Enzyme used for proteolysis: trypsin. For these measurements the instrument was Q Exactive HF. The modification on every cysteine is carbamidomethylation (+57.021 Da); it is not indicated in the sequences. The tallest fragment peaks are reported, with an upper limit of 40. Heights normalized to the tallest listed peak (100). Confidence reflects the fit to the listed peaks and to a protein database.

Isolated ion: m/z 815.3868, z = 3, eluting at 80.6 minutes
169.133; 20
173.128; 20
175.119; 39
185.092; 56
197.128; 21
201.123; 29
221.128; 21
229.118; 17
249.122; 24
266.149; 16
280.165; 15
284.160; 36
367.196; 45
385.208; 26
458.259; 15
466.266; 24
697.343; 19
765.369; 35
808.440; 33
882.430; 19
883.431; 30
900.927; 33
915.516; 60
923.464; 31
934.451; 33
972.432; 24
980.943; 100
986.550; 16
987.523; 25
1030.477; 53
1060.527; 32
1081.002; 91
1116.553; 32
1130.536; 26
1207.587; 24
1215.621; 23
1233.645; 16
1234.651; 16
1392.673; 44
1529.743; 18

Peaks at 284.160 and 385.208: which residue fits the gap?
They sit 101.048 apart, and that matches threonine (T) (residue mass 101.048).

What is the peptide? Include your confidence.
SPVTVCGDVHGQFHDLMELFR
Certainty: confident, 99%

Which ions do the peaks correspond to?
169.133 = PV-CO internal, 173.128 = VT-CO internal, 175.119 = y1, 185.092 = b2, 197.128 = PV internal, 201.123 = VT internal, 229.118 = DL internal, 266.149 = b3-H2O, 284.160 = b3, 367.196 = b4-H2O, 385.208 = b4, 466.266 = b5-H2O, 765.369 = y12(2+), 808.440 = y6, 900.927 = y15(2+), 923.464 = y7, 972.432 = y16-NH3(2+), 980.943 = y16(2+), 1030.477 = y17(2+), 1060.527 = y8, 1081.002 = y18(2+), 1130.536 = y19(2+), 1207.587 = y9, 1392.673 = y11, 1529.743 = y12

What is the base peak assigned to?
The peak at m/z 980.943 is y16(2+): the last 16 residues (CGDVHGQFHDLMELFR), charge 2+.

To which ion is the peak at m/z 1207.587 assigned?
What appears at m/z 1207.587 is y9, namely the last 9 residues (FHDLMELFR), charge 1+.

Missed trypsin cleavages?
None.